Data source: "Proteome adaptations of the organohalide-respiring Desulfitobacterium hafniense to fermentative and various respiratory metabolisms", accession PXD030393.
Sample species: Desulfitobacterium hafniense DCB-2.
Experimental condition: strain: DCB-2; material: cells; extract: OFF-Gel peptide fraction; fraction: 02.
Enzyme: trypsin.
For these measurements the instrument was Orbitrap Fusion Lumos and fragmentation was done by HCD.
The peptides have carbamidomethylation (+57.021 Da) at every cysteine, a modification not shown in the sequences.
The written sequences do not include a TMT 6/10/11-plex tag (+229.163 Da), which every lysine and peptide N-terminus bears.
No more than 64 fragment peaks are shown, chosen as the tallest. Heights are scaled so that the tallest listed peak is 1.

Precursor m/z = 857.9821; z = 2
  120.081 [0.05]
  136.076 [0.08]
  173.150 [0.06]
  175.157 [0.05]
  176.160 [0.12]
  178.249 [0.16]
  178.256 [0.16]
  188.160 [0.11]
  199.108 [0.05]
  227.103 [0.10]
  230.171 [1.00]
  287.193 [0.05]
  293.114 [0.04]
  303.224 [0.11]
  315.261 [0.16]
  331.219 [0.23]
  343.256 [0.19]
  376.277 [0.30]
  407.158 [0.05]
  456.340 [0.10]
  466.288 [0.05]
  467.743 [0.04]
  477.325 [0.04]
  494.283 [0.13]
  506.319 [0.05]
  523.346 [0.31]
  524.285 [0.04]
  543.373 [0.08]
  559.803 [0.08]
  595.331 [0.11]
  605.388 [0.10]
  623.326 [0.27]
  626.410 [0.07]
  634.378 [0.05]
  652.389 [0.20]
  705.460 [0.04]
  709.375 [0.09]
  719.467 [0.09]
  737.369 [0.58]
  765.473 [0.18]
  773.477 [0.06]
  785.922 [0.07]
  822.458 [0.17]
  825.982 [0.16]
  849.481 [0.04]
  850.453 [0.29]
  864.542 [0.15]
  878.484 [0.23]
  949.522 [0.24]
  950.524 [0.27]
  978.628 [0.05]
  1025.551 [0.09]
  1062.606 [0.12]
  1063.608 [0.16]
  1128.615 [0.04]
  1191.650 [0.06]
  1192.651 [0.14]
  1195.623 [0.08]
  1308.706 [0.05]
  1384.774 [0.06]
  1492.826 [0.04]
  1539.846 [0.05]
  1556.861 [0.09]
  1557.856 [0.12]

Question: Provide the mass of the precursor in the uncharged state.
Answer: The m/z less the proton mass (1.00728), all multiplied by 2, is 1713.950 Da.

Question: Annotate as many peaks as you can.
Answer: 376.277: y1 +K | 523.346: y2 +F | 652.389: y3 +E | 878.484: y5 +PE | 1025.551: y6 +F | 343.256: b1 +I | 456.340: b2 +L | 543.373: b3 +S | 506.319: y2-NH3 | 634.378: y3-H2O | 1195.623: y8-CH4SO | 1308.706: y9-CH4SO | 626.410: b4-CH4SO | 773.477: b5-CH4SO | 1128.615: b8-CH4SO | 315.261: a1 | 825.982: p-CH4SO(2+) | 120.081: Imm-F | 230.171: intact tag

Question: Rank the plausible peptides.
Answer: ILSM[Oxidation]FPEEFK
ID confidence: very high